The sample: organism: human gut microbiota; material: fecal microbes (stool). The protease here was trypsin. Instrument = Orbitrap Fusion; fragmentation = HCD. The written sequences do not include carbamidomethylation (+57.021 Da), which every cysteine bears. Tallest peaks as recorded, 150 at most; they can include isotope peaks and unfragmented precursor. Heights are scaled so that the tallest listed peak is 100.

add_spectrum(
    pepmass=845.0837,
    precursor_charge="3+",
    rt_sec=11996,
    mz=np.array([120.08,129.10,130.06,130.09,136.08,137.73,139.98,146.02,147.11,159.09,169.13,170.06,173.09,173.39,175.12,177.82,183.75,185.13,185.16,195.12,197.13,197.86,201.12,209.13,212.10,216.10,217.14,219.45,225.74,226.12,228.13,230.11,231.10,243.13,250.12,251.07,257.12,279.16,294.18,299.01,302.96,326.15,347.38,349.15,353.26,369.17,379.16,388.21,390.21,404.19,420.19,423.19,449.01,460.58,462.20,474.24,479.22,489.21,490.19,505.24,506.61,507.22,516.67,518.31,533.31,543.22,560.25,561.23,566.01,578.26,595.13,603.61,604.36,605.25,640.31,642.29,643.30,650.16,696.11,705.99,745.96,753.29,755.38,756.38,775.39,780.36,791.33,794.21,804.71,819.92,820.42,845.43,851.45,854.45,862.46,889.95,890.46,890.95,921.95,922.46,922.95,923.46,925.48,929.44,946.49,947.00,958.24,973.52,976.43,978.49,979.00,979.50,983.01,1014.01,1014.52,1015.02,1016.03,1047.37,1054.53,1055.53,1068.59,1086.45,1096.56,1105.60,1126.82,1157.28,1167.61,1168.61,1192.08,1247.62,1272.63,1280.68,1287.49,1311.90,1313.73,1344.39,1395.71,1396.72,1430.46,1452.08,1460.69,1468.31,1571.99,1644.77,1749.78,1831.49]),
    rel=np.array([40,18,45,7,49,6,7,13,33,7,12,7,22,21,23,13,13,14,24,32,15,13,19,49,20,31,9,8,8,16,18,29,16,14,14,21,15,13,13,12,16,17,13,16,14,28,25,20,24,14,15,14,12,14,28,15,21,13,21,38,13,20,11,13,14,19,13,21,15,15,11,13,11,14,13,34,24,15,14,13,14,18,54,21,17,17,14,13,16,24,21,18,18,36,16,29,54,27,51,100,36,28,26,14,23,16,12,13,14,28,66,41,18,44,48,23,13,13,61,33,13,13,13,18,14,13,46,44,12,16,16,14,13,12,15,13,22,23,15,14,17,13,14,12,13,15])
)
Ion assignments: y1 (175.12), y3 (390.21), y4 (505.24), y5 (642.29), y6 (755.38), y7 (854.45), y8 (925.48), y9 (1054.53), y10 (1167.61), y11 (1280.68), y12 (1395.71), y15²⁺ (819.92), y17²⁺ (921.95), y18²⁺ (978.49), y19²⁺ (1014.01), b3 (230.11), b5 (507.22), b6 (578.26), y17-CH4SO²⁺ (889.95), y18-CH4SO²⁺ (946.49), b3-H2O (212.10), b4-H2O (326.15), b5-H2O (489.21), b5-NH3 (490.19), b6-H2O (560.25), b6-NH3 (561.23), a5 (479.22), internal NYA (349.15), internal TNY (379.16), imm Y (136.08), y5 13C (643.30), y6 13C (756.38), y15²⁺ 13C (820.42), y17-CH4SO²⁺ 13C (890.46), y17-CH4SO²⁺ 13C2 (890.95), y17²⁺ 13C (922.46), y17²⁺ 13C2 (922.95), y17²⁺ 13C3 (923.46), y18-CH4SO²⁺ 13C (947.00), y19²⁺ 13C (1014.52), y19²⁺ 13C2 (1015.02), y9 13C (1055.53), y10 13C (1168.61), y12 13C (1396.72)
Best hit: GATNYAIGM(+15.99)SGVDIIEAVLHDTNR
Match confidence: 0.99
Modified residues: oxidation on M9
Calculated monoisotopic mass: 2532.2279 Da
Precursor error: +0.6 ppm
Matched intensity: 45%
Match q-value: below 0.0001
Observed mass: 2532.229 Da
Order not fixed by the main ion series: G1-T3, N4-Y5, G8-M9, S10-V12, T22-N23